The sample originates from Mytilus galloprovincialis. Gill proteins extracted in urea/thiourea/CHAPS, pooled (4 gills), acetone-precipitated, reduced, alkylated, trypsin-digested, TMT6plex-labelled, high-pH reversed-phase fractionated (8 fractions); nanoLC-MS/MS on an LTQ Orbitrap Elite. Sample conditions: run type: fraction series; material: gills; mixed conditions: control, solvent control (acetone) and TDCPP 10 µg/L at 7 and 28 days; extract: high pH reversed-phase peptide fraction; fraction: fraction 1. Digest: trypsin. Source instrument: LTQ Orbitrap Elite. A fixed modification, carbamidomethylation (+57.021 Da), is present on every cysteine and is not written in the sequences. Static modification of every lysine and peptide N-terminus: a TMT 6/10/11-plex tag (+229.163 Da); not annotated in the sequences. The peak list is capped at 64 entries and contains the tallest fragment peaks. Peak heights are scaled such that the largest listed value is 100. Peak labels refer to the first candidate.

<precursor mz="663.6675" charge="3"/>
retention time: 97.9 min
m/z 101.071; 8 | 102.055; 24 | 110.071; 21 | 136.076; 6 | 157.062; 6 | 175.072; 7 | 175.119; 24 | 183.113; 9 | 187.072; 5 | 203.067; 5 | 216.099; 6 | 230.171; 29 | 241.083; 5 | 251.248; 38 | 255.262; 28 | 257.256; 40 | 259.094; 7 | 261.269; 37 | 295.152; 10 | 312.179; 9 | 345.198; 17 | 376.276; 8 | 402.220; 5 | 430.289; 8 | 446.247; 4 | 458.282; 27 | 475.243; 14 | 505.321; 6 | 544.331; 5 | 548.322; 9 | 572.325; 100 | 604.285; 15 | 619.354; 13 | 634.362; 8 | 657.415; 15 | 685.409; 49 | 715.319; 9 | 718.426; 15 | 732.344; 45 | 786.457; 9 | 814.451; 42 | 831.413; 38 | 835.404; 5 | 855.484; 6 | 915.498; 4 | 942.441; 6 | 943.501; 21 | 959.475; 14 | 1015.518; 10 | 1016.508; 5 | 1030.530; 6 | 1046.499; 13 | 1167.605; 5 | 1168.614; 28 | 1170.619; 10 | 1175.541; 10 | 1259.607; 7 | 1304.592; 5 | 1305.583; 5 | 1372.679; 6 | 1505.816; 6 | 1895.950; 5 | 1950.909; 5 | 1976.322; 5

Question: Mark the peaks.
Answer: b3 (572.33), b4 (685.41), y5 (732.34), b5 (814.45), y6 (831.41), tag ion (230.17), b2 (458.28), imm. E (102.06), y1 (175.12), b6 (943.50), imm. H (110.07), b1 (345.20), y4 (604.29), a4 (657.42), y3 (475.24), y7 (959.48), y8 (1046.50), y9 (1175.54), y2-NH3 (295.15), y2 (312.18), y5-NH3 (715.32), a5 (786.46), a2 (430.29), imm. Q (101.07), internal EE (259.09), y7-NH3 (942.44), imm. Y (136.08), internal SQ (216.10), b7 (1030.53), internal EE-H2O (241.08), a3 (544.33), y10 (1304.59), a6 (915.50)

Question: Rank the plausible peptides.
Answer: DLNLEESQVQEYHR
Chance of being right: 99%
Other contenders: -

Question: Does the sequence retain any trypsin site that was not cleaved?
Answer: Missed cleavages: none.

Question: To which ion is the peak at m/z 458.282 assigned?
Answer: That peak, m/z 458.282, is b2: the first 2 residues (DL), charge 1+.

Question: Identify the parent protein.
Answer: Structural maintenance of chromosomes protein (MGAL_10B028162, A0A8B6FDQ4), residues 366 to 379.

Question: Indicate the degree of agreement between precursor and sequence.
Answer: The error is +0.2 ppm, given a calculated m/z of 663.6674.